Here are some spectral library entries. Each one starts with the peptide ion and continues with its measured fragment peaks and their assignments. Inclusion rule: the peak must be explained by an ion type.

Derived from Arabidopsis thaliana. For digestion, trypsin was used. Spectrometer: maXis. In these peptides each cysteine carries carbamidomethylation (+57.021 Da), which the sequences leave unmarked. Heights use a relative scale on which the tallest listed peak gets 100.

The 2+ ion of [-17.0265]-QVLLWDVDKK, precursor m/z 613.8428
[275.2070,30] (y2)
[324.1896,65] (b3)
[390.2321,16] (y3)
[489.3010,26] (y4)
[604.3274,43] (y5)
[772.4016,25] (y6-H2O)
[790.4106,100] (y6)
[903.4910,11] (y7)
Probability: 99%

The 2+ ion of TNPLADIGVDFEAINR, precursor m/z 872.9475
[216.1005,10] (b2)
[282.1801,11] (PLA internal)
[289.1642,8] (y2)
[313.1520,14] (b3)
[397.2085,38] (PLAD internal)
[398.2391,15] (a4)
[409.2054,13] (b4-NH3)
[426.2365,20] (b4)
[428.2141,6] (EAIN internal)
[480.2431,10] (b5-NH3)
[497.2719,9] (b5)
[510.2967,14] (PLADI internal)
[595.2739,8] (b6-NH3)
[612.2997,15] (b6)
[616.3107,7] (y11-NH3 2+)
[708.3615,12] (b7-NH3)
[725.3793,11] (b7)
[749.3976,14] (y6)
[765.4051,57] (y14 2+)
[864.4184,8] (y7)
[963.4902,19] (y8)
[1020.5090,100] (y9)
[1133.5947,24] (y10)
[1248.6259,24] (y11)
[1319.6538,33] (y12)
[1529.8029,9] (y14)
Probability: 99%